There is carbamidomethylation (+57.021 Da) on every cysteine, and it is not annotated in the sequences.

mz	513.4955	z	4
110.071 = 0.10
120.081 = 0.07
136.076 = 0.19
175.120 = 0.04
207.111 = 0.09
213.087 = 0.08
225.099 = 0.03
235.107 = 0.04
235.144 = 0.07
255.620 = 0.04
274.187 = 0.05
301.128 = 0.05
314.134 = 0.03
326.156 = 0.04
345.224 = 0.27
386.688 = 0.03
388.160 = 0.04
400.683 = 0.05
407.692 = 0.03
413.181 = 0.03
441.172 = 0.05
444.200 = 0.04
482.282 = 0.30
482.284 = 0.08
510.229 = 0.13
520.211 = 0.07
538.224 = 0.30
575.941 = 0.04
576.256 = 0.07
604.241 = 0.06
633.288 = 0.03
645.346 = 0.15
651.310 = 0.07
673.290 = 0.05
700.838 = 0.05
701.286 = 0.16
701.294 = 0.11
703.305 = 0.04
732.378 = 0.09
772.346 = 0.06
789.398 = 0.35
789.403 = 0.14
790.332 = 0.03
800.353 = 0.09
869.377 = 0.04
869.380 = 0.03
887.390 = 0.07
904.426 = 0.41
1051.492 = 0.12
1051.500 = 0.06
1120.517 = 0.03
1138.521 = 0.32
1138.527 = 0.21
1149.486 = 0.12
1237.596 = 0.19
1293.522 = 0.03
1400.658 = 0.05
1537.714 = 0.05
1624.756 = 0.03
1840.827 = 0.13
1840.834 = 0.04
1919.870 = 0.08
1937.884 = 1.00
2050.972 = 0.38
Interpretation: IPDTSHYVSFDGSYHAVR
Certainty: high
PTMs: none
Precursor mass error: -0.8 ppm
Bond coverage: 17 of 17
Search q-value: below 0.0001
Observed mass: 2049.953 Da
Explained peaks: 175.120 [y1]; 274.187 [y2]; 345.224 [y3]; 482.284 [y4]; 645.346 [y5]; 732.378 [y6]; 789.398 [y7]; 904.426 [y8]; 1051.492 [y9]; 1138.527 [y10]; 1237.596 [y11]; 1400.658 [y12]; 700.838 [y12(2+)]; 1537.714 [y13]; 1624.756 [y14]; 575.941 [y15(3+)]; 1840.827 [y16]; 1937.884 [y17]; 651.310 [b6]; 326.156 [b6(2+)]; 407.692 [b7(2+)]; 386.688 [y7-17(2+)]; 887.390 [y8-17]; 444.200 [y8-17(2+)]; 1120.517 [y10-18]; 1919.870 [y17-18]; 2050.972 [prec]; 207.111 [internal SF-28]; 213.087 [internal PD]; 225.099 [internal SH]; 235.107 [internal SF]; 301.128 [internal HY]; 314.134 [internal PDT]; 388.160 [internal SHY]; 441.172 [internal DTSH]; 538.224 [internal PDTSH]; 701.286 [internal PDTSHY]; 110.071 [imm(H)]; 120.081 [imm(F)]; 136.076 [imm(Y)]

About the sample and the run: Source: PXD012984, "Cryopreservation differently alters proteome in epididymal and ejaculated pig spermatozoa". Organism of origin: Sus scrofa domesticus. Enzyme: trypsin. Mass spectrometer used: TripleTOF 5600.